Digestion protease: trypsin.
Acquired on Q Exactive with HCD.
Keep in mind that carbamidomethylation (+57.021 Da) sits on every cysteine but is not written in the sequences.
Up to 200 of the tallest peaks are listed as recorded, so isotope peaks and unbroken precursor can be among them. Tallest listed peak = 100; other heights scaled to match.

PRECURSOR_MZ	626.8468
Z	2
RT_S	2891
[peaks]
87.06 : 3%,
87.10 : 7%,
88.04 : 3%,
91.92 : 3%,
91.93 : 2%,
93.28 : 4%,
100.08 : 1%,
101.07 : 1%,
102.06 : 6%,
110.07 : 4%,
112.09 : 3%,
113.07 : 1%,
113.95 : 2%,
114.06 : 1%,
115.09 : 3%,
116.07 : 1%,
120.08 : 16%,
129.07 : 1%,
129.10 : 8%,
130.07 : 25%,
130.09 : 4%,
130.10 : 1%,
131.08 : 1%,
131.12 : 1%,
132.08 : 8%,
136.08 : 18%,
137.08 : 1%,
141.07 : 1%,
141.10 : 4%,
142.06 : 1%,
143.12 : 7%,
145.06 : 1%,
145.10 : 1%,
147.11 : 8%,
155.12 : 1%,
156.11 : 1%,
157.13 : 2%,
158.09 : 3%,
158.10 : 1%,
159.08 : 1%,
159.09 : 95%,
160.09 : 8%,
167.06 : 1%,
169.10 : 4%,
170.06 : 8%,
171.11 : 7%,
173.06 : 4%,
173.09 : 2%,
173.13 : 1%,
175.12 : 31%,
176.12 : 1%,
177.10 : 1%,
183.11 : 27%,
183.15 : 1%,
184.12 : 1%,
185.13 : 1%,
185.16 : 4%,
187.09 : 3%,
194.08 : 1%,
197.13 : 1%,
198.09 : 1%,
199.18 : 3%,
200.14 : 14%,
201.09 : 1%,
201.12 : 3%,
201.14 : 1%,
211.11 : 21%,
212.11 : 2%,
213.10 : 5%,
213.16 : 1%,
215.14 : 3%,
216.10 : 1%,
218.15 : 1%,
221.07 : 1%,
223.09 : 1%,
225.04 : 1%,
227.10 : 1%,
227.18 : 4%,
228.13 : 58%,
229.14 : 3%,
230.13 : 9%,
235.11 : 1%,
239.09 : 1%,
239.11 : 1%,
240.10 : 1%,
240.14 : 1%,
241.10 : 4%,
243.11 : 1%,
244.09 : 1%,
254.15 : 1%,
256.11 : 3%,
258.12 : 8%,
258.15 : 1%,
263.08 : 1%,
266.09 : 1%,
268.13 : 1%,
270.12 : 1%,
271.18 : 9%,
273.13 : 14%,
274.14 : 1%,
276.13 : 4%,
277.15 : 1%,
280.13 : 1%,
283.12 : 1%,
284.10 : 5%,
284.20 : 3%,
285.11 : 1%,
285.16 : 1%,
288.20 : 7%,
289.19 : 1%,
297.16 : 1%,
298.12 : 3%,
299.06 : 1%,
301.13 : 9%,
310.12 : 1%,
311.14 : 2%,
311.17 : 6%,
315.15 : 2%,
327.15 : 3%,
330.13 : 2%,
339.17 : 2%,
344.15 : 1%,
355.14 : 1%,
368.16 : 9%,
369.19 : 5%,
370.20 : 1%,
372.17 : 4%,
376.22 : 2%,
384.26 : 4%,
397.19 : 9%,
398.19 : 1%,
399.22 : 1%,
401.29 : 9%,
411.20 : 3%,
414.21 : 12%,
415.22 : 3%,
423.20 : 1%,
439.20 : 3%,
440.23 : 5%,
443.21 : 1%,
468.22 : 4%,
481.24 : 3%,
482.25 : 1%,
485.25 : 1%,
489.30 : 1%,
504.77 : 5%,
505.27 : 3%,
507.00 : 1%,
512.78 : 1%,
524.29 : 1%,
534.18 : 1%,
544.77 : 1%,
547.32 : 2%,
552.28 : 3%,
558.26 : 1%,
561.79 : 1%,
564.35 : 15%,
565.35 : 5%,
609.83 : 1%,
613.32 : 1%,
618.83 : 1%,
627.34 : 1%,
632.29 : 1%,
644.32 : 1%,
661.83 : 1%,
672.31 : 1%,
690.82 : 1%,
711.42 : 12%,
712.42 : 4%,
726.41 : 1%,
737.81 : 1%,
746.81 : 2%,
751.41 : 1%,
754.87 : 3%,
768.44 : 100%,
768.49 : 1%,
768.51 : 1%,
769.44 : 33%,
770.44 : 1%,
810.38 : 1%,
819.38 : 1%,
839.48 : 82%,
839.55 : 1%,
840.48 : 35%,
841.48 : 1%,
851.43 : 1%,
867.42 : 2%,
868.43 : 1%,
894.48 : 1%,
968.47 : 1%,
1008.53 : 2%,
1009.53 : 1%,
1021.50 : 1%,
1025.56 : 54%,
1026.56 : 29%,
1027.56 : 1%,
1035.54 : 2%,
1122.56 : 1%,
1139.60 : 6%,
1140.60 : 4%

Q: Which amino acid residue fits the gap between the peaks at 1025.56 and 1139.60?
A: Gap 114.04: asparagine (N), residue mass 114.04.

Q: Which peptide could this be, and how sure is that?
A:
1. LNWAGFYILR, 99%

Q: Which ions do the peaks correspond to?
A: 175.12 y(1); 288.20 y(2); 401.29 y(3); 564.35 y(4); 711.42 y(5); 768.44 y(6); 839.48 y(7); 1025.56 y(8); 1139.60 y(9); 228.13 b(2); 414.21 b(3); 485.25 b(4); 158.09 y(1)-NH3; 271.18 y(2)-NH3; 384.26 y(3)-NH3; 547.32 y(4)-NH3; 751.41 y(6)-NH3; 1008.53 y(8)-NH3; 504.77 y(8)-NH3²⁺; 561.79 y(9)-NH3²⁺; 211.11 b(2)-NH3; 397.19 b(3)-NH3; 468.22 b(4)-NH3; 672.31 b(6)-NH3; 200.14 a(2); 101.07 int AG-CO; 129.07 int AG; 199.18 int IL-CO; 227.18 int IL; 230.13 int WA-CO; 258.12 int WA; 273.13 int NW-CO; 276.13 int AGF; 277.15 int YI; 301.13 int NW; 311.14 int FY; 315.15 int WAG; 368.16 int GFY; 372.17 int NWA; 439.20 int AGFY; 481.24 int GFYI; 87.06 immonium N; 112.09 immonium R-NH3; 120.08 immonium F; 136.08 immonium Y; 159.09 immonium W; 137.08 immonium Y iso1; 160.09 immonium W iso1; 176.12 y(1) iso1; 201.14 a(2) iso1; 212.11 b(2)-NH3 iso1; 229.14 b(2) iso1; 274.14 int NW-CO iso1; 398.19 b(3)-NH3 iso1; 415.22 b(3) iso1; 482.25 int GFYI iso1; 505.27 y(8)-NH3²⁺ iso1; 565.35 y(4) iso1; 712.42 y(5) iso1; 769.44 y(6) iso1; 770.44 y(6) iso2; 840.48 y(7) iso1; 841.48 y(7) iso2; 1009.53 y(8)-NH3 iso1; 1026.56 y(8) iso1; 1027.56 y(8) iso2; 1140.60 y(9) iso1

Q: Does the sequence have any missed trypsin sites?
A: Zero missed sites.

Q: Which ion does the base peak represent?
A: The ion y(6) gives the peak at m/z 768.44; it corresponds to the last 6 residues (GFYILR), charge 1+.

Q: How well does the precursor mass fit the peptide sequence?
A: The error is +2.1 ppm, given a calculated m/z of 626.8455.

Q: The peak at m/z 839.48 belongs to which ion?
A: Ion: y(7). m/z: 839.48. Corresponds to the last 7 residues (AGFYILR), charge 1+.